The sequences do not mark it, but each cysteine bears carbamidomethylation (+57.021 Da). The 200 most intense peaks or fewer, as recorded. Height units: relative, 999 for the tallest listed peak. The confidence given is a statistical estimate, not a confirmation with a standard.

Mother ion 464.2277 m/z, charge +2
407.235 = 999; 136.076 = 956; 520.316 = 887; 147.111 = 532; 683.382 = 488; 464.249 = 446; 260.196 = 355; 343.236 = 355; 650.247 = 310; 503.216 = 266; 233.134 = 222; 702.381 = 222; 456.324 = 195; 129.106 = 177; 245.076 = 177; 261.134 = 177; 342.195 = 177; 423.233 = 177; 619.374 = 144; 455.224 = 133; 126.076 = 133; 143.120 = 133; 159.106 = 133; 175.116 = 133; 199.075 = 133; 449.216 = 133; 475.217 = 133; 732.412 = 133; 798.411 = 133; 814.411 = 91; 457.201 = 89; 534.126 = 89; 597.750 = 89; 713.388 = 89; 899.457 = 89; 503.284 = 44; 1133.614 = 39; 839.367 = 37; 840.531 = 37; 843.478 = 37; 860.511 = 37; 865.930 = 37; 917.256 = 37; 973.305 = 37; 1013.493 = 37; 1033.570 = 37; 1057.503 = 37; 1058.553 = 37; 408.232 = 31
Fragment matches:
y3: 407.235
imm. Y: 136.076
y4: 520.316
y1: 147.111
y5: 683.382
y2: 260.196
y3-CH4SO: 343.236
b5-H2O: 650.247
b4-H2O: 503.216
b2: 245.076
y5^2+: 342.195
prec-H2O^2+: 455.224
y6: 798.411
y4-NH3: 503.284
Candidate: EDYLM(ox)IK
Confidence in the match: high, 99%
PTMs: oxidation on M5; Formula: C41H66N8O14S; Mass error: -1.2 ppm; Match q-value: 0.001; Protein match: 50S ribosomal protein L3 (LOC101490160, A0A1S2XYD5); Location: 323-329; Observed mass: 926.441 Da

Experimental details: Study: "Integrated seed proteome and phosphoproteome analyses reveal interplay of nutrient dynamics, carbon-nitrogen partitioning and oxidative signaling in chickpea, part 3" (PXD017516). The analysed material came from Cicer arietinum. Protease used: trypsin. Acquired on TripleTOF 6600.